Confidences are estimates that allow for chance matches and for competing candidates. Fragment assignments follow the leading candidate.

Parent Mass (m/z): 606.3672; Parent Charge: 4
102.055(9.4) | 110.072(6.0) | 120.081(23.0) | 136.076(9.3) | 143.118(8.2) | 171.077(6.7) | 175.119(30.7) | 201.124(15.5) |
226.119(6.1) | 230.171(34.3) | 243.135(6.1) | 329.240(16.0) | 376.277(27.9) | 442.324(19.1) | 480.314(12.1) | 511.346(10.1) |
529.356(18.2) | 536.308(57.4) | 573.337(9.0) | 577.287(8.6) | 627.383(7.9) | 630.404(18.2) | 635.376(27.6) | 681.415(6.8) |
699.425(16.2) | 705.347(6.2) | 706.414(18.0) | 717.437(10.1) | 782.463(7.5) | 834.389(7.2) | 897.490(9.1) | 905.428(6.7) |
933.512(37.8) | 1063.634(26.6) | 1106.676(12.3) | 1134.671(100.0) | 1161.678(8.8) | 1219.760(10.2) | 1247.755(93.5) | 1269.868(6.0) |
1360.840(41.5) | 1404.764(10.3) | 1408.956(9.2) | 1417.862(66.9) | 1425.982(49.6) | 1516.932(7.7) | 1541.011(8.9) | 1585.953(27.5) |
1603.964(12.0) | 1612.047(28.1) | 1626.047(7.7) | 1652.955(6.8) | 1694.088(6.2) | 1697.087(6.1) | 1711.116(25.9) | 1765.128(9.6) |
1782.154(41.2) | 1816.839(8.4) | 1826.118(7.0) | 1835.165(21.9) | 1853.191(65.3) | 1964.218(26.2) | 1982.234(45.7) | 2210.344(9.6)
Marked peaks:
* 376.28 = y1
* 536.31 = y2
* 635.38 = y3
* 706.41 = y4
* 1063.63 = b6
* 1134.67 = b7
* 1247.76 = b8
* 1360.84 = b9
* 1417.86 = b10
* 1516.93 = b11
* 1603.96 = b12
* 1585.95 = b12-H2O
* 1106.68 = a7
* 1219.76 = a8
* 201.12 = SL internal
* 120.08 = Imm-F
* 230.17 = intact tag
Peptide call: [+229.1629]-SK[+229.1629]FGANAILGVSLAVC[+57.0215]K[+229.1629] [very strong]
Molecular formula: C101[13C]12H191N24[15N]3O28S
Error: +0.4 ppm
Intensity explained: 46%
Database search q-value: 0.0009
Precursor neutral mass: 2421.440 Da

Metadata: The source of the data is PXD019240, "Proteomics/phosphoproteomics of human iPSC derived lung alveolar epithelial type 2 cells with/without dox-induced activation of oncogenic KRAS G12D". The analysed material came from Homo sapiens. Human iPSC-derived alveolar epithelial type 2 cells (iAEC2s) engineered with a doxycycline-inducible oncogenic KRAS G12D cassette were used to model the earliest events of lung adenocarcinoma initiation. Dox-exposed and vehicle-exposed cells were compared by TMT-labelled deep proteomics and phosphoproteomics; all eight samples were pooled in one TMT set, so every run holds both conditions. Conditions of this sample: strain: iPSC line with NKX2-1 GFP and SFTPC tdTomato reporters; material: iPSC-derived alveolar epithelial type 2 cells; genotype: doxycycline-inducible KRAS G12D in AAVS1; extract: whole proteome; tmt mix: doxycycline vs vehicle. Digestion was done with trypsin. Recorded on Q Exactive HF-X. Note that fragments of known charge are reported as if singly charged.